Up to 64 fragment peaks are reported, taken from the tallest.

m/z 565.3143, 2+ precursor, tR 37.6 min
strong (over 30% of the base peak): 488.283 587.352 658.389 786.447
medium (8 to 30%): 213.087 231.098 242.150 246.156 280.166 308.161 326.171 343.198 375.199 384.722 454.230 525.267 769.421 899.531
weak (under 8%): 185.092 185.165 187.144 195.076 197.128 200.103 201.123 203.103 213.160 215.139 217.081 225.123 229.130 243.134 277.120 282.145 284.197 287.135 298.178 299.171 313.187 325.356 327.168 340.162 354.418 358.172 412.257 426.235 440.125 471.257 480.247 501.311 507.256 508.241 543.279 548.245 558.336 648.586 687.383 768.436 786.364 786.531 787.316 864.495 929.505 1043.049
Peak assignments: 246.156 y2; 375.199 y3; 488.283 y4; 587.352 y5; 658.389 y6; 786.447 y7; 899.531 y8; 231.098 b2; 543.279 b5; 229.130 y2-NH3; 358.172 y3-NH3; 471.257 y4-NH3; 768.436 y7-H2O; 769.421 y7-NH3; 384.722 y7-H2O^2; 213.087 b2-H2O; 326.171 b3-H2O; 454.230 b4-H2O; 525.267 b5-H2O; 203.103 a2; 185.165 internal VI-CO; 187.144 internal TL-CO; 197.128 internal TL-H2O; 200.103 internal QA; 213.160 internal VI; 215.139 internal TL; 225.123 internal IE-H2O; 242.150 internal LQ; 243.134 internal IE; 284.197 internal AVI; 299.171 internal QAV; 313.187 internal LQA; 343.198 internal TLQ; 412.257 internal LQAV
Proposed sequence: ETLQAVIEAR
Confidence: very strong, 99%
Chemical formula: C48H84N14O17
Precursor mass error: +0.1 ppm
Matched intensity: 86%
Bonds covered: 7 of 9
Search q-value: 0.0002
Species: Chlorobaculum tepidum
Neutral mass: 1128.614 Da
Order not fixed by the main ion series: E1-T2, A9-R10

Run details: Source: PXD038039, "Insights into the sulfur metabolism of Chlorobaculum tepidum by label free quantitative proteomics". Species sampled: Chlorobaculum tepidum TLS. Recorded for this sample: material: extracellular sulfur globules; time: 20 hours post incubation. The peptides come from proteins digested with trypsin. Fragmentation used: HCD.